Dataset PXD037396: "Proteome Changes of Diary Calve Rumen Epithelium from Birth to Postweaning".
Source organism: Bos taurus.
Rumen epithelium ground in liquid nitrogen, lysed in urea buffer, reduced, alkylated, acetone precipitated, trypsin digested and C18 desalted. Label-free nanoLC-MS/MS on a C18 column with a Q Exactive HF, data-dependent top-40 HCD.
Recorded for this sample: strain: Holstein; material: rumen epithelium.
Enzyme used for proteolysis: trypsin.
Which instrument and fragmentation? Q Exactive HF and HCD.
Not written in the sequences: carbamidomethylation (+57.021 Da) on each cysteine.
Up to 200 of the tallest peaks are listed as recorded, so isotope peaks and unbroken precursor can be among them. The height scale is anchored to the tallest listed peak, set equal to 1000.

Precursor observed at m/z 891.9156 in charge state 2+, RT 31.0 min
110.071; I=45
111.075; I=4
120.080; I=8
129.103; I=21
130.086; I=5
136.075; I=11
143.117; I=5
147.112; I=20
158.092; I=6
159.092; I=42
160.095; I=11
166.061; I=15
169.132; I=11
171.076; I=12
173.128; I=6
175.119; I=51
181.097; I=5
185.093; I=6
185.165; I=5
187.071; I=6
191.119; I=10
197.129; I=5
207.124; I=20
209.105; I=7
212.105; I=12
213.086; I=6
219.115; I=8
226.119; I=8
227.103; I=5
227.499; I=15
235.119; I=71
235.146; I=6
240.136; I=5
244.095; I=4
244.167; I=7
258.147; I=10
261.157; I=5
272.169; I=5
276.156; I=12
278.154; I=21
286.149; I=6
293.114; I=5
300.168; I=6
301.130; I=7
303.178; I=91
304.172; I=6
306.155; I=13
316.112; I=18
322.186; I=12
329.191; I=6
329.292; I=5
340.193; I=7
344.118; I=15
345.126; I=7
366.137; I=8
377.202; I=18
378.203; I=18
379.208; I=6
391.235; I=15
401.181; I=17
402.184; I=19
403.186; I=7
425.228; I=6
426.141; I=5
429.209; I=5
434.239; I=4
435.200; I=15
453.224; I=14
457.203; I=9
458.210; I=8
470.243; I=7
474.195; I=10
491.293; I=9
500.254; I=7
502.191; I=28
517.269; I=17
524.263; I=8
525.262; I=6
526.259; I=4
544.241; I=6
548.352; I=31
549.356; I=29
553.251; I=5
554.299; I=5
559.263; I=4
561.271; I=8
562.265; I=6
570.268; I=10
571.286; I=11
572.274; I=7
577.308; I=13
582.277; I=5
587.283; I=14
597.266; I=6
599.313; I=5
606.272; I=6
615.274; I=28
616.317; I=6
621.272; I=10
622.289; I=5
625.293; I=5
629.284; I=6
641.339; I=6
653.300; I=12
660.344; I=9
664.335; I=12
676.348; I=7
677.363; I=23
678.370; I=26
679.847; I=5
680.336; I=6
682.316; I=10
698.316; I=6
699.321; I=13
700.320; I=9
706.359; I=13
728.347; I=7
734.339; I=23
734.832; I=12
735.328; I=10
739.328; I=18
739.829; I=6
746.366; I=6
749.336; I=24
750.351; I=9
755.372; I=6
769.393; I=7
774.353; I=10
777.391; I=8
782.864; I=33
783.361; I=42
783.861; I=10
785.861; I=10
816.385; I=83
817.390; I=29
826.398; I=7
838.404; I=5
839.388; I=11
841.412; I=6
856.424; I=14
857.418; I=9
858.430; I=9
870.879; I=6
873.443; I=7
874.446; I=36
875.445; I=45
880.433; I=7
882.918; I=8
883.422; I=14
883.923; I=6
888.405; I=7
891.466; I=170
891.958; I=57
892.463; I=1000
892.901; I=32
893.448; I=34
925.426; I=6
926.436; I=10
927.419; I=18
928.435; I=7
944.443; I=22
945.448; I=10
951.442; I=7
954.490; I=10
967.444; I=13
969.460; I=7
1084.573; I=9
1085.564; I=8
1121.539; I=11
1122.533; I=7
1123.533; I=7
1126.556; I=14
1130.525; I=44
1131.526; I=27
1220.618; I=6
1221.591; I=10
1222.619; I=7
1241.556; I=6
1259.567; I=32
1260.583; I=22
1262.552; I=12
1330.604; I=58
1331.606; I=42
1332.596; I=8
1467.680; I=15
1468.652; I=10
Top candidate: AFPHAEWQPSDVDQR
Match confidence: 99%
Lower-ranked matches: none close
Calculated monoisotopic mass: 1781.8121 Da
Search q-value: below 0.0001
Protein's organism: Bos taurus
Residues the ladder does not order: A1-F2, P9-D11, V12-D13
Matched peaks:
mz,ion
303.18,y2
816.39,y7
235.12,PH internal
1330.60,y11
175.12,y1
110.07,H immonium
1130.53,y9
783.36,y13^2 iso1
159.09,W immonium
1331.61,y11 iso1
782.86,y13^2
1259.57,y10
817.39,y7 iso1
615.27,y5-NH3
1131.53,y9 iso1
749.34,PHAEWQ internal
734.34,y12^2
944.44,y8
207.12,PH-CO internal
927.42,y8-NH3
517.27,y4
401.18,y3-NH3
1467.68,y12
435.20,PHAE internal
453.22,b4
883.42,precursor-H2O^2 iso1
306.16,PHA internal
967.44,b8
653.30,b6
160.10,W immonium iso1
839.39,b7
926.44,y8-H2O
945.45,y8 iso1
621.27,y10-H2O^2
783.86,y13^2 iso2
774.35,y13-NH3^2
191.12,a2
120.08,F immonium
882.92,precursor-H2O^2
524.26,b5
219.12,b2
226.12,QP internal
209.11,HA internal
500.25,y4-NH3
1241.56,y10-H2O
883.92,precursor-H2O^2 iso2
286.15,y2-NH3
425.23,a4
185.09,PS internal
525.26,b5 iso1
158.09,y1-NH3
244.10,DQ internal
111.08,H immonium iso1